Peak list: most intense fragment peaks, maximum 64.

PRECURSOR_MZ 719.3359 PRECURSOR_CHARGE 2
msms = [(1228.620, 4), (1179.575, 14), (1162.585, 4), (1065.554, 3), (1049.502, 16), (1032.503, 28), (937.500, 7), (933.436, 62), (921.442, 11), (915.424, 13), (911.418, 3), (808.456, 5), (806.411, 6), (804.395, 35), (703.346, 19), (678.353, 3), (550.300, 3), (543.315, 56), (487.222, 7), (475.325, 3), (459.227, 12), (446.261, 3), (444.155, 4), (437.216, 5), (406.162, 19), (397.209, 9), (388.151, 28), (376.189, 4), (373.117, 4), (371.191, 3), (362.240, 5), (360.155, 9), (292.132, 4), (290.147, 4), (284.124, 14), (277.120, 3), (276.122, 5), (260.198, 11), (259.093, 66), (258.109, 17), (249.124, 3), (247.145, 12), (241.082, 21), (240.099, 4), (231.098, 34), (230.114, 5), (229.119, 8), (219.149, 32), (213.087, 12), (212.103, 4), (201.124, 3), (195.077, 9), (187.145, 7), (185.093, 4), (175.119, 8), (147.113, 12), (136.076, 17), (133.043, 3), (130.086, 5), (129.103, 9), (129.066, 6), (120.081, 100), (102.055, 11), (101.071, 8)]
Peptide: EEFVETC[+57.0215]PGELK
How sure: very strong, 99%
Modified residues: carbamidomethylation on C7; Molecular formula: C62H96N14O23S; Calculated monoisotopic mass: 1436.6493 Da; Mass error: +5.5 ppm; Explained intensity: 75%; Bonds covered: 9 of 11; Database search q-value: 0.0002; Protein match: Microtubule-associated protein 2 (Map2, P20357); Neutral mass: 1436.657 Da; Order not shown by the fragments: G9-E10
Interpreted peaks:
102.055 → a1
120.081 → imm. F
129.103 → y1-H2O
130.086 → y1-NH3
133.043 → imm. C(cam)
147.113 → y1
201.124 → VE-CO internal
219.149 → FV-CO internal
229.119 → VE internal
231.098 → a2
241.082 → b2-H2O
247.145 → FV internal
249.124 → EF-CO internal
259.093 → b2
260.198 → y2
277.120 → EF internal
284.124 → PGE internal
376.189 → EFV internal
388.151 → b3-H2O
397.209 → PGEL internal
406.162 → b3
444.155 → C[+57.0215]PGE internal
446.261 → y4
487.222 → b4-H2O
543.315 → y5
703.346 → y6
804.395 → y7
915.424 → y8-H2O
933.436 → y8
1032.503 → y9
1179.575 → y10

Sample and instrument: The sample is from Mus musculus. Sample details: material: brain tryptic digest; dose: 500 ng peptide injected. Digestion of the proteins employed trypsin. The instrument in this experiment was Q Exactive; ions were fragmented by HCD.